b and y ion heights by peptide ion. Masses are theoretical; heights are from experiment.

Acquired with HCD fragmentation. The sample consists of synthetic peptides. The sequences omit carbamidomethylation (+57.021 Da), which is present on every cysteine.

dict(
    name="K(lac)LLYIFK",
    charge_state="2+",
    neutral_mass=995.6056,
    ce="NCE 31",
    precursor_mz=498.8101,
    peaks=[(683.413, 999, "y(5)"), (294.181, 848, "y(2)"), (147.113, 547, "y(1)"), (570.329, 422, "y(4)"), (314.207, 410, "b(2)"), (427.292, 398, "b(3)"), (407.265, 370, "y(3)"), (796.497, 362, "y(6)"), (590.355, 229, "b(4)"), (703.439, 38, "b(5)"), (342.210, 8, "y(5)++"), (850.507, 2, "b(6)")]
)

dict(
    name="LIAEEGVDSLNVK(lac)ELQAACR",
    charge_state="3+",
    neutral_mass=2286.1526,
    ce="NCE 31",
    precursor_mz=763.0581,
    peaks=[(227.175, 999, "b(2)"), (175.119, 901, "y(1)"), (712.388, 341, "b(7)"), (1240.642, 335, "b(12)"), (914.447, 257, "b(9)"), (556.298, 252, "b(5)"), (298.213, 247, "b(3)"), (1141.573, 190, "b(11)"), (427.255, 188, "b(4)"), (827.415, 171, "b(8)"), (1027.531, 166, "b(10)"), (613.319, 103, "b(6)"), (785.404, 102, "b(14)++"), (1057.028, 73, "b(19)++"), (720.883, 26, "b(13)++"), (1373.721, 26, "y(11)"), (1146.594, 25, "y(9)"), (837.928, 22, "y(14)++"), (1260.636, 21, "y(10)"), (573.800, 21, "y(9)++"), (930.960, 17, "y(16)++"), (605.282, 17, "y(5)"), (1731.869, 12, "y(15)"), (977.012, 9, "b(18)++")]
)

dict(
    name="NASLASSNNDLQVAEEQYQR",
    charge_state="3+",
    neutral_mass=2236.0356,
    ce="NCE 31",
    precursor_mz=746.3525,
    peaks=[(923.422, 999, "y(7)"), (1022.490, 714, "y(8)"), (852.385, 576, "y(6)"), (175.119, 520, "y(1)"), (974.417, 335, "b(10)"), (723.342, 319, "y(5)"), (186.087, 303, "b(2)"), (1150.549, 183, "y(9)"), (466.241, 181, "y(3)"), (386.203, 164, "b(4)"), (457.241, 159, "b(5)"), (273.119, 159, "b(3)"), (594.299, 125, "y(4)"), (303.178, 104, "y(2)"), (1215.560, 76, "b(12)"), (1263.633, 70, "y(10)"), (1087.501, 44, "b(11)"), (847.392, 41, "y(14)++"), (745.348, 27, "b(8)"), (926.427, 24, "y(16)++"), (462.215, 22, "y(7)++"), (1492.703, 17, "y(12)"), (362.175, 15, "y(5)++"), (632.320, 8, "y(10)++"), (1606.746, 7, "y(13)"), (859.390, 5, "b(9)")]
)

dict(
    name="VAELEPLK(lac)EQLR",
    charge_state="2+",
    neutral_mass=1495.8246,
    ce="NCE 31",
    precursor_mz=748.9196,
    peaks=[(955.557, 999, "y(7)"), (171.113, 521, "b(2)"), (300.155, 429, "b(3)"), (175.119, 410, "y(1)"), (1084.600, 374, "y(8)"), (478.282, 179, "y(7)++"), (413.239, 150, "b(4)"), (545.304, 145, "y(4)"), (745.420, 98, "y(5)"), (416.262, 95, "y(3)"), (288.203, 86, "y(2)"), (542.282, 83, "b(5)"), (661.864, 40, "b(11)++"), (541.292, 24, "b(9)++"), (1326.726, 23, "y(10)"), (1209.636, 19, "b(10)")]
)

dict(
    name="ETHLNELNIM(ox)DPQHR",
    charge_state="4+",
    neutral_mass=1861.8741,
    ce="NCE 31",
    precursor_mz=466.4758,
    peaks=[(175.119, 999, "y(1)"), (537.289, 872, "y(4)"), (513.743, 475, "y(8)++"), (724.326, 448, "b(6)"), (269.148, 403, "y(4)++"), (799.352, 354, "y(6)"), (400.179, 333, "y(6)++"), (652.316, 306, "y(5)"), (456.721, 285, "y(7)++"), (312.178, 160, "y(2)"), (595.283, 112, "b(5)"), (481.241, 85, "b(4)"), (298.145, 63, "b(5)++"), (837.410, 63, "b(7)"), (912.436, 52, "y(7)"), (440.236, 46, "y(3)"), (423.540, 46, "y(10)+++"), (362.667, 39, "b(6)++"), (304.817, 32, "y(7)+++"), (712.330, 29, "b(12)++"), (326.662, 27, "y(5)++"), (476.230, 20, "b(8)++"), (570.285, 16, "y(9)++"), (380.526, 7, "y(9)+++"), (691.828, 6, "y(11)++"), (951.453, 3, "b(8)")]
)

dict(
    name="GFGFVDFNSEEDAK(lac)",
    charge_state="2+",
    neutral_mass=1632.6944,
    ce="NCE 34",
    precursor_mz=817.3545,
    peaks=[(1126.453, 999, "y(9)"), (262.119, 651, "b(3)"), (205.097, 639, "b(2)"), (1225.522, 589, "y(10)"), (1011.427, 431, "y(8)"), (864.358, 303, "y(7)"), (750.315, 260, "y(6)"), (1429.612, 165, "y(12)"), (663.283, 133, "y(5)"), (409.187, 120, "b(4)"), (534.241, 86, "y(4)"), (623.282, 32, "b(6)"), (1372.590, 30, "y(11)")]
)

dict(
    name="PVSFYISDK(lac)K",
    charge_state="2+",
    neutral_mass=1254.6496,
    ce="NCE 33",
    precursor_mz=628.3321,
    peaks=[(1059.536, 999, "y(8)"), (347.229, 662, "y(2)"), (197.128, 573, "b(2)"), (147.113, 521, "y(1)"), (825.435, 470, "y(6)"), (549.288, 428, "y(4)"), (662.372, 363, "y(5)"), (284.160, 297, "b(3)"), (1158.604, 188, "y(9)"), (972.504, 160, "y(7)"), (1109.551, 151, "b(9)"), (462.256, 97, "y(3)"), (794.408, 87, "b(7)"), (431.229, 67, "b(4)")]
)

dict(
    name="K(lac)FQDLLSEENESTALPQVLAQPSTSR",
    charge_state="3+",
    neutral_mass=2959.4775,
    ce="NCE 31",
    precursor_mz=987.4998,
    peaks=[(1183.643, 999, "y(11)"), (547.283, 448, "y(5)"), (859.463, 248, "y(8)"), (175.119, 237, "y(1)"), (746.379, 190, "y(7)"), (592.325, 162, "y(11)++"), (675.342, 158, "y(6)"), (817.445, 152, "b(6)"), (704.361, 133, "b(5)"), (348.192, 111, "b(2)"), (703.328, 95, "b(11)++"), (958.532, 73, "y(9)"), (1405.648, 59, "b(11)"), (1296.727, 55, "y(12)"), (430.235, 51, "y(8)++"), (964.490, 39, "y(18)++"), (591.277, 38, "b(4)"), (476.250, 35, "b(3)"), (1162.563, 30, "b(9)"), (648.867, 30, "y(12)++"), (904.477, 19, "b(7)"), (1207.608, 14, "b(21)++"), (1086.590, 12, "y(10)"), (1276.606, 11, "b(10)"), (363.199, 10, "y(3)"), (274.145, 10, "y(5)++"), (1033.520, 8, "b(8)"), (450.231, 5, "y(4)"), (1367.764, 5, "y(13)")]
)

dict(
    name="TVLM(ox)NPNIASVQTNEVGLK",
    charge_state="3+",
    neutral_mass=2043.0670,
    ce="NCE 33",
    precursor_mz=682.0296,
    peaks=[(317.218, 999, "y(3)"), (416.287, 586, "y(4)"), (147.113, 535, "y(1)"), (201.123, 176, "b(2)"), (987.547, 160, "y(9)"), (260.197, 122, "y(2)"), (159.113, 109, "y(3)++"), (888.479, 58, "y(8)")]
)

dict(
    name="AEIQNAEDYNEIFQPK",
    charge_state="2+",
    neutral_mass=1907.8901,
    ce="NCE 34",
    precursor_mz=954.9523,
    peaks=[(244.166, 999, "y(2)"), (201.087, 890, "b(2)"), (1282.595, 324, "y(10)"), (519.293, 313, "y(4)"), (1153.552, 299, "y(9)"), (147.113, 257, "y(1)"), (1467.675, 244, "y(12)"), (1353.632, 227, "y(11)"), (875.462, 199, "y(7)"), (314.171, 195, "b(3)"), (372.224, 173, "y(3)"), (1038.526, 147, "y(8)"), (632.377, 116, "y(5)"), (761.419, 89, "y(6)"), (627.310, 84, "b(6)")]
)

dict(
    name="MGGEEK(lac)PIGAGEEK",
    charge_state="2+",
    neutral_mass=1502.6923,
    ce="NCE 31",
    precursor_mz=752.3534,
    peaks=[(800.415, 999, "y(8)"), (590.278, 373, "y(6)"), (1000.531, 178, "y(9)"), (462.219, 143, "y(4)"), (704.292, 133, "b(6)"), (147.113, 133, "y(1)"), (375.133, 104, "b(4)"), (276.155, 102, "y(2)"), (189.069, 72, "b(2)"), (1129.573, 69, "y(10)"), (504.176, 60, "b(5)"), (246.091, 59, "b(3)"), (703.362, 54, "y(7)"), (500.769, 47, "y(9)++"), (533.257, 42, "y(5)"), (1315.638, 29, "y(12)"), (1372.659, 26, "y(13)"), (1258.616, 22, "y(11)"), (400.711, 21, "y(8)++"), (914.429, 14, "b(8)"), (801.345, 13, "b(7)"), (1228.551, 13, "b(12)"), (1042.487, 11, "b(10)"), (686.833, 10, "y(13)++"), (405.198, 9, "y(3)"), (550.258, 8, "b(11)++"), (679.301, 4, "b(13)++"), (1099.509, 2, "b(11)"), (971.450, 2, "b(9)"), (658.322, 2, "y(12)++")]
)

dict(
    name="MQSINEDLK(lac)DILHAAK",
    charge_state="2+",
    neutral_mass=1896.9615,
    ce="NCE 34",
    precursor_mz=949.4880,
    peaks=[(147.113, 999, "y(1)"), (260.106, 993, "b(2)"), (426.246, 745, "y(4)"), (1438.754, 659, "y(12)"), (347.138, 617, "b(3)"), (539.330, 535, "y(5)"), (289.187, 494, "y(3)"), (1638.870, 457, "y(14)"), (218.150, 342, "y(2)")]
)